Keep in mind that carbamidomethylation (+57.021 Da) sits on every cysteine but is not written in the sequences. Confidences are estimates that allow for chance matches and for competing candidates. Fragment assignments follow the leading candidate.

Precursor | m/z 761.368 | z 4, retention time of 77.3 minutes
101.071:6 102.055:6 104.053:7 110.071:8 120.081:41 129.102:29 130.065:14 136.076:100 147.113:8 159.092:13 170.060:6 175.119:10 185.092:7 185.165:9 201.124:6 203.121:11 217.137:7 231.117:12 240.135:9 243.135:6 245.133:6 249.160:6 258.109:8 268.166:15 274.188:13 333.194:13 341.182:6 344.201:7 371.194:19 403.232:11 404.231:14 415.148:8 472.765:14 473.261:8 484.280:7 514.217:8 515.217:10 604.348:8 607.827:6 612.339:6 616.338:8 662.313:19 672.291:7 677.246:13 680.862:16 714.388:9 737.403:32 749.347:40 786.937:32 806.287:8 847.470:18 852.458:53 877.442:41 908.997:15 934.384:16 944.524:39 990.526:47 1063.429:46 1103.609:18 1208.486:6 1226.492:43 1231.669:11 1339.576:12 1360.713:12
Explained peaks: y1+ (175.12), y2+ (274.19), y3+ (403.23), y6+ (662.31), y7+ (749.35), y8+ (877.44), y9+ (990.53), y10+ (1103.61), y11+ (1231.67), y11++ (616.34), y12+ (1360.71), y12++ (680.86), y13++ (737.40), y14++ (786.94), y15++ (852.46), y16++ (909.00), b6+ (672.29), b8+ (934.38), b9+ (1063.43), b10+ (1226.49), b11+ (1339.58), y11-NH3++ (607.83), b2-H2O+ (240.14), b10-H2O+ (1208.49), int. PS (185.09), int. MV-CO (203.12), int. IM-CO (217.14), int. MV (231.12), int. IE (243.14), int. IM (245.13), int. EQ (258.11), int. IMV (344.20), int. IEQ (371.19), int. PSDD (415.15), int. IEQI (484.28), int. PSDDFD (677.25), imm. Q (101.07), imm. E (102.06), imm. M (104.05), imm. F (120.08), imm. Y (136.08)
Call: KEPSDDFDEYIMVIEQIIKSGSDEVR
P(correct): 99%
Mods: none
Molecular formula: C132H208N32O48S
Theoretical neutral mass: 3041.4539 Da
Matched intensity: 74%
Bond coverage: 17 of 25
Protein's organism: Zalophus californianus
Stretches of unproven order: K1-D6, F7-D8, G21-D23

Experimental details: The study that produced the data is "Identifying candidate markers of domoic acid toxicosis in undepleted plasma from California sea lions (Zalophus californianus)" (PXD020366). Sampled organism(s): Zalophus californianus. Sample details: material: plasma, undepleted. Digestion protease: trypsin. The measurements were made on Orbitrap Fusion Lumos.